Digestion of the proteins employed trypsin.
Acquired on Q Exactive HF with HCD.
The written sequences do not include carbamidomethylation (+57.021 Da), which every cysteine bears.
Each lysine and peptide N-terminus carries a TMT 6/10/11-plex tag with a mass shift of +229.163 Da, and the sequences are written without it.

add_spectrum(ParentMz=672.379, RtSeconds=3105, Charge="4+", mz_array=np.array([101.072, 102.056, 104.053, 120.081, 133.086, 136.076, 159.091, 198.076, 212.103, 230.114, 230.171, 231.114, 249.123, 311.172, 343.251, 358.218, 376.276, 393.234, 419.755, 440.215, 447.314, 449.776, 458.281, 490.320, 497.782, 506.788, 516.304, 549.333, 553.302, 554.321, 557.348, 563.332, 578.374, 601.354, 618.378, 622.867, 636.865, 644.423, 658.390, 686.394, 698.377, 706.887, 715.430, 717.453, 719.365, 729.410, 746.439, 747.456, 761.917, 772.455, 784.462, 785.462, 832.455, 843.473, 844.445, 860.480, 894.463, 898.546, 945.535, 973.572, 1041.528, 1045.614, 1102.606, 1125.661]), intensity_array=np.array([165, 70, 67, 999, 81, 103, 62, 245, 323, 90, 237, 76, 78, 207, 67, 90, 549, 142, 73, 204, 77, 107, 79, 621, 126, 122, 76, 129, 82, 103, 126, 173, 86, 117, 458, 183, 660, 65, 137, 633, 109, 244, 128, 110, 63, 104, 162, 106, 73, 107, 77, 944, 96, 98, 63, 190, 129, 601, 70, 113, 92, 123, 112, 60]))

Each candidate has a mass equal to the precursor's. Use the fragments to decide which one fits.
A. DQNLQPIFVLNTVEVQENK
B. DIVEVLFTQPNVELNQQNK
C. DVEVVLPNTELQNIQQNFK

Option B, DIVEVLFTQPNVELNQQNK. The matched b and y ions number 2 for A, 14 for B and 1 for C.

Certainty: firm, 99%
Annotated peaks: 376.28 is y(1), 490.32 is y(2), 618.38 is y(3), 746.44 is y(4), 860.48 is y(5), 973.57 is y(6), 1102.61 is y(7), 706.89 is y(10)^2+, 458.28 is b(2), 557.35 is b(3), 686.39 is b(4), 785.46 is b(5), 898.55 is b(6), 1045.61 is b(7), 601.35 is y(3)-17, 729.41 is y(4)-17, 698.38 is y(10)-17^2+, 761.92 is y(11)-18^2+, 212.10 is internal PN, 230.11 is internal TQ, 231.11 is internal FT-18, 249.12 is internal FT, 311.17 is internal PNV, 440.22 is internal PNVE, 553.30 is internal PNVEL, 101.07 is imm. Q, 102.06 is imm. E, 120.08 is imm. F, 230.17 is intact tag